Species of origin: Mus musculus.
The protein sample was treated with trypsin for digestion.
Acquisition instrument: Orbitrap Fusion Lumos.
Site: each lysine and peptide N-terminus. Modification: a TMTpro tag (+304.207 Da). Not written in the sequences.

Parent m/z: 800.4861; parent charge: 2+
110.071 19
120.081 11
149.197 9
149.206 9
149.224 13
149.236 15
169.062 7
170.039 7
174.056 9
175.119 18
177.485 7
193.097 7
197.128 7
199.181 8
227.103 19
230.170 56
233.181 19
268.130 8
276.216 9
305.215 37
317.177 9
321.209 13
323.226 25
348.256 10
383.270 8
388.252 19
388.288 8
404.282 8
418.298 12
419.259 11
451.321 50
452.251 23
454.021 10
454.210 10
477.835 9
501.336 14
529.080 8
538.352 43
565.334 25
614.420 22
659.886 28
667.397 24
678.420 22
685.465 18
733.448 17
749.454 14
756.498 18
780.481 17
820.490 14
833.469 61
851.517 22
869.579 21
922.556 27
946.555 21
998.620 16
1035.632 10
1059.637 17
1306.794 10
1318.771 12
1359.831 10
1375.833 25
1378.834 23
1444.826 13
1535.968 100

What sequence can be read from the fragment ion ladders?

Taking the precursor at m/z 800.4861 with its charge of 2+, we get a neutral mass of 1598.958 Da.

Beginning at water plus a proton (19.018), read the y ions from the C-terminus:
y1 451.321: +432.303 = K(+304.21)
y2 538.352: +87.031 = S
y3 667.397: +129.045 = E
y4 780.481: +113.084 = L/I
y5 851.517: +71.036 = A
y6 922.556: +71.039 = A
y7 1035.632: +113.076 = L/I
Final y -> MH+: 564.33 = a mass that would fit L/I + M(+15.99), or P + Y, after taking off the terminal +304.21

b series (read from the N-terminus; start 1.007, a proton):
b1 452.251: +451.244 = M(+15.99) with the terminal +304.21
b2 565.334: +113.083 = L/I
b3 678.420: +113.086 = L/I
b4 749.454: +71.034 = A
b5 820.490: +71.036 = A

Record: peptide M[Oxidation]LIAALESK, matched; mass 1598.956 Da, calculated. Telling L from I takes more than these masses.

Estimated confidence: 0.99
Annotation:
451.321 y(1)
538.352 y(2)
667.397 y(3)
780.481 y(4)
851.517 y(5)
922.556 y(6)
1035.632 y(7)
452.251 b(1)
565.334 b(2)
678.420 b(3)
749.454 b(4)
820.490 b(5)
501.336 b(2)-CH4SO
614.420 b(3)-CH4SO
756.498 b(5)-CH4SO
869.579 b(6)-CH4SO
998.620 b(7)-CH4SO
305.215 tag ion